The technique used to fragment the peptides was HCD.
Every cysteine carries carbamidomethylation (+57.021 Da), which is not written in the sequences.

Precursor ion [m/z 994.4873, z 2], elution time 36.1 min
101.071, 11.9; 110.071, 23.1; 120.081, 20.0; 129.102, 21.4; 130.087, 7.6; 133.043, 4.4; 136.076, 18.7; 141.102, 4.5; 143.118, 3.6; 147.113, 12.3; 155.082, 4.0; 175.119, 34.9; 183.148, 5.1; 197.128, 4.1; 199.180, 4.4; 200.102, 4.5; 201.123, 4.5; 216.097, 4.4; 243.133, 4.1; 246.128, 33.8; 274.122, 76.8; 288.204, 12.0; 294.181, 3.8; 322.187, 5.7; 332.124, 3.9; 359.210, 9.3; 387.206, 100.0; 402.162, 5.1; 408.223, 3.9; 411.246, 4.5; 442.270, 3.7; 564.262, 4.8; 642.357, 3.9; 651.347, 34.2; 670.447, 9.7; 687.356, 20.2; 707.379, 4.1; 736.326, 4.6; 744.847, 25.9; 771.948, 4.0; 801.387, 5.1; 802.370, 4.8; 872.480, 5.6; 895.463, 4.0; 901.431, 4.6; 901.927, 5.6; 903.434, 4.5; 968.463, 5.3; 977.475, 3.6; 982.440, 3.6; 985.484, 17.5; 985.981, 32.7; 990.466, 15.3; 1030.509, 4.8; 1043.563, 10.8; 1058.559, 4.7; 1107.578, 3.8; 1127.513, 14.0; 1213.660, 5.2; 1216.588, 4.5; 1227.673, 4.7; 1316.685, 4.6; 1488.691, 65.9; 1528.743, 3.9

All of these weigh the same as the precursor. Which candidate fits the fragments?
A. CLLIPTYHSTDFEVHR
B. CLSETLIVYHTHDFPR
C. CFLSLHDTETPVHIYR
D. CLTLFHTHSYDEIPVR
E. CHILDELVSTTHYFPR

A.

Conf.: 99%
Labelled peaks: y1 +R (175.119), y3 +VH (411.246), y5 +FE (687.356), y7 +TD (903.434), y8 +S (990.466), y9 +H (1127.513), y9(2+) (564.262), y12 +PTY (1488.691), y12(2+) (744.847), y13(2+) +I (801.387), b2 +CL (274.122), b3 +L (387.206), y12-NH3(2+) (736.326), a1 (133.043), a2 (246.128), a3 (359.210), parent-H2O(2+) (985.484), parent-NH3(2+) (985.981), Imm-H (110.071), Imm-F (120.081), Imm-Y (136.076)